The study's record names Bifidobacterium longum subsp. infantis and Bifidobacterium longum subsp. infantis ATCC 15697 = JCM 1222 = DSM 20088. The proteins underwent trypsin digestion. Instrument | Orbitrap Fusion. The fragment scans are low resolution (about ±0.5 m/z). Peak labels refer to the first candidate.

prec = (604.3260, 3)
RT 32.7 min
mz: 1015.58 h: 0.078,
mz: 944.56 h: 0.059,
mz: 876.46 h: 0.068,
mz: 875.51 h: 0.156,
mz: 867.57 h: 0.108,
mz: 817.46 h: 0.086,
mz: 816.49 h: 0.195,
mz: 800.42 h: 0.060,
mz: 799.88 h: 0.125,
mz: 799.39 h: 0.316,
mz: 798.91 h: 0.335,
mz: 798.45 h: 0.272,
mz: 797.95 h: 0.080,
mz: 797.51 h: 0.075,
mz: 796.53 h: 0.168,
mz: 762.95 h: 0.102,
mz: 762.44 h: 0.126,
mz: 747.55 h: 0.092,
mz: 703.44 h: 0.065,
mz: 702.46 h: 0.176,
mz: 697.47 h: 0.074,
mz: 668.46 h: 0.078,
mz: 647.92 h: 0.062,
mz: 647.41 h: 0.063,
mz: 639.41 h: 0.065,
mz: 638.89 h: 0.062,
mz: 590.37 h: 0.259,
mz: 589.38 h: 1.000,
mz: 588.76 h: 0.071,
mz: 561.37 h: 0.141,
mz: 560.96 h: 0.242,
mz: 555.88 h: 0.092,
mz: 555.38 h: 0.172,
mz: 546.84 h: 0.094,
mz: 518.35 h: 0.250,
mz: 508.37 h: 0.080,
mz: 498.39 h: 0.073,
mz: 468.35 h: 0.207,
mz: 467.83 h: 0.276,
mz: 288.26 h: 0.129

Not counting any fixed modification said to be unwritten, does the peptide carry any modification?
Nope.

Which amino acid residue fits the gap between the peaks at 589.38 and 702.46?
The spacing comes out at 113.08. That corresponds to leucine or isoleucine (L/I), residue mass 113.08.

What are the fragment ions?
288.26 = y2 +LR | 518.35 = y4 +DD | 589.38 = y5 +A | 702.46 = y6 +L | 816.49 = y7 +N | 944.56 = y8 +Q | 1015.58 = y9 +A | 508.37 = y9++ | 468.35 = b4 | 697.47 = b6 +QT | 796.53 = b7 +V | 867.57 = b8 +A | 498.39 = b9++ +Q | 555.38 = b10++ +N | 647.41 = b12++ +LA | 762.44 = b14++ +DD | 798.45 = y7-H2O | 799.39 = y7-NH3 | 590.37 = y5 iso1 | 703.44 = y6 iso1 | 797.51 = b7 iso1 | 817.46 = y7 iso1

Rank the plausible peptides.
- KPELQTVAQNLADDLR: firm, 99%

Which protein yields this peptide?
Glycine--tRNA ligase (glyQS, Q8G7W9, Bifidobacterium longum), residues 376 to 391.

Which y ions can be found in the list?
y2, y4, y5, y6, y7, y8 and y9.

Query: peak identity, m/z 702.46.
Peak m/z 702.46 -> y6: the last 6 residues (LADDLR), charge 1+.

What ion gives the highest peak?
Ion: y5. m/z: 589.38. Corresponds to the last 5 residues (ADDLR), charge 1+.